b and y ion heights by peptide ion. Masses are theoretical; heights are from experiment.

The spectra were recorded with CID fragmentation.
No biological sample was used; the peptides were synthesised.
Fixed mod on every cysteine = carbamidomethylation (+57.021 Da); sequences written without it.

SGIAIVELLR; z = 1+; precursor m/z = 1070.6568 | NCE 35
329.1819 19 b4
401.2871 77 y3
442.2660 56 b5
530.3297 11 y4
541.3344 36 b6
629.3981 16 y5
670.3770 95 b7
742.4822 24 y6
783.4611 100 b8
813.5193 30 y7
896.5452 38 b9
926.6033 22 y8
983.6248 18 y9

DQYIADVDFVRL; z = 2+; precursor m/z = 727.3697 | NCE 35
244.0928 13 b2
288.2030 20 y2
387.2714 7 y3
407.1561 29 b3
432.2347 1 y7(2+)
467.7533 5 y8(2+)
520.2402 29 b4
524.2953 2 y9(2+)
534.3398 17 y4
591.2773 30 b5
605.8270 16 y10(2+)
649.3668 48 y5
661.8224 92 b11(2+)
669.8563 8 y11(2+)
706.3043 41 b6
748.4352 17 y6
805.3727 20 b7
863.4622 35 y7
920.3996 12 b8
934.4993 100 y8
1047.5834 33 y9
1067.4680 8 b9
1166.5364 23 b10
1210.6466 27 y10

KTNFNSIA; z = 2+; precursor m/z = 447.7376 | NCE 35
203.1390 4 y2
230.1499 2 b2
290.1711 2 y3
303.1557 1 b5(2+)
344.1928 2 b3
346.6718 9 b6(2+)
403.2138 100 b7(2+)
404.2140 5 y4
491.2613 5 b4
551.2824 2 y5
605.3042 5 b5
665.3253 11 y6
692.3362 32 b6
766.3730 2 y7
805.4203 28 b7

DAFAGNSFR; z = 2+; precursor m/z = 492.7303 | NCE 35
175.1190 2 y1
187.0713 7 b2
322.1874 5 y2
334.1397 41 b3
399.6983 100 y7(2+)
405.1768 40 b4
409.2194 8 y3
435.2169 2 y8(2+)
462.1983 7 b5
523.2623 10 y4
576.2413 3 b6
580.2838 79 y5
651.3209 73 y6
663.2733 2 b7
798.3893 21 y7
810.3417 1 b8

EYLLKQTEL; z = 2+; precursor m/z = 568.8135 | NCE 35
261.1445 7 y2
293.1132 14 b2
324.1918 1 b5(2+)
362.1922 7 y3
388.2211 44 b6(2+)
406.1973 16 b3
422.7606 13 y7(2+)
438.7449 3 b7(2+)
490.2508 18 y4
503.2662 62 b8(2+)
519.2813 15 b4
618.3457 100 y5
647.3763 2 b5
731.4298 39 y6
775.4349 4 b6
844.5139 24 y7
876.4825 12 b7
1005.5251 21 b8